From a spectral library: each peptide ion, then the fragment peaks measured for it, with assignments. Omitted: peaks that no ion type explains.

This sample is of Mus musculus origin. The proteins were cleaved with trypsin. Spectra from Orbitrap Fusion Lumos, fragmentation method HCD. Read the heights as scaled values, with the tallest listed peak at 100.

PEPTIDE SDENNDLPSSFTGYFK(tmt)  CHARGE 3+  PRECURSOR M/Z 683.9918
1165.609 : 5 [y8]
1078.575 : 3 [y7]
992.547 : 5 [y6 M+1]
991.544 : 4 [y6]
844.476 : 27 [y5]
788.305 : 5 [b7]
771.280 : 6 [b7-NH3]
743.429 : 55 [y4]
686.407 : 28 [y3]
675.222 : 8 [b6]
658.196 : 5 [b6-NH3]
657.211 : 3 [b6-H2O]
523.344 : 100 [y2]
376.276 : 65 [y1]
344.120 : 7 [int. NND]
332.109 : 4 [b3]
272.124 : 6 [int. PSS]
254.113 : 13 [int. PSS-H2O]
249.123 : 4 [int. FT]
245.076 : 4 [int. DE]
244.093 : 3 [int. EN]
231.113 : 4 [int. FT-H2O]
230.170 : 18 [cleaved tag]
230.077 : 3 [int. ND]
229.093 : 5 [int. NN]
226.082 : 5 [int. EN-H2O]
203.066 : 10 [b2]
185.092 : 7 [int. PS]
175.071 : 4 [a2]
167.081 : 5 [int. PS-H2O]
157.097 : 5 [int. PS-CO]
136.076 : 42 [imm. Y]
120.081 : 62 [imm. F]
Conf.: 0.99